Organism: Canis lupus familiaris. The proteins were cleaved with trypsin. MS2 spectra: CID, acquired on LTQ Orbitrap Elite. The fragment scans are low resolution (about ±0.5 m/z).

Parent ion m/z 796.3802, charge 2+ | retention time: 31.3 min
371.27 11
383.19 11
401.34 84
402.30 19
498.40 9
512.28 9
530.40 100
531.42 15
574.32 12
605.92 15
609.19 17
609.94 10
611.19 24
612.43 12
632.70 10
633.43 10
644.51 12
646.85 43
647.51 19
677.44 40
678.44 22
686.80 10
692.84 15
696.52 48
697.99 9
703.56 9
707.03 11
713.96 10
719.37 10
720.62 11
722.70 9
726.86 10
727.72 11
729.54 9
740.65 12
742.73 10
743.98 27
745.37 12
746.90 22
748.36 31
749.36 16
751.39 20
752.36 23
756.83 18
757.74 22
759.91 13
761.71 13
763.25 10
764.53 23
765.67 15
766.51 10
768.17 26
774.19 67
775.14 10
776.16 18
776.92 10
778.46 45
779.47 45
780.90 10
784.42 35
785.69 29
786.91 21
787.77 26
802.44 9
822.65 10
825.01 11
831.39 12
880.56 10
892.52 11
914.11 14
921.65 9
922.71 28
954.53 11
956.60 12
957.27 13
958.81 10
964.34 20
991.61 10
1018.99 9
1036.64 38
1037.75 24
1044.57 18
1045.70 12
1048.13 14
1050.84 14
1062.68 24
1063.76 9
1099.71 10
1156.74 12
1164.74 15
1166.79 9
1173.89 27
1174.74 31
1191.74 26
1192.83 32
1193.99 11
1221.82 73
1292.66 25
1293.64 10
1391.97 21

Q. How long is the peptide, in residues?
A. It contains 14 residues.

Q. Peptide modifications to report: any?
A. Yes, the peptide is modified: propionamide on C8.

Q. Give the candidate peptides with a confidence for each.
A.
1. VTVAGQNC(pam)AFEPER (90%)

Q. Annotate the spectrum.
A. 401.34 is y3; 530.40 is y4; 677.44 is y5; 748.36 is y6; 1036.64 is y8; 1164.74 is y9; 1221.82 is y10; 1292.66 is y11; 646.85 is y11^2; 696.52 is y12^2; 371.27 is b4; 1062.68 is b10; 1191.74 is b11; 787.77 is precursor-H2O^2; 402.30 is y3+i; 531.42 is y4+i; 678.44 is y5+i; 749.36 is y6+i; 1037.75 is y8+i; 1063.76 is b10+i; 1293.64 is y11+i

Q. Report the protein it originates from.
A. Plexin-B2 (PLXNB2, A0A8C0SRY6), residues 952 to 965.

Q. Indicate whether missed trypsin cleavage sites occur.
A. The peptide contains none.

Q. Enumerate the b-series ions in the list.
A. b4, b10 and b11.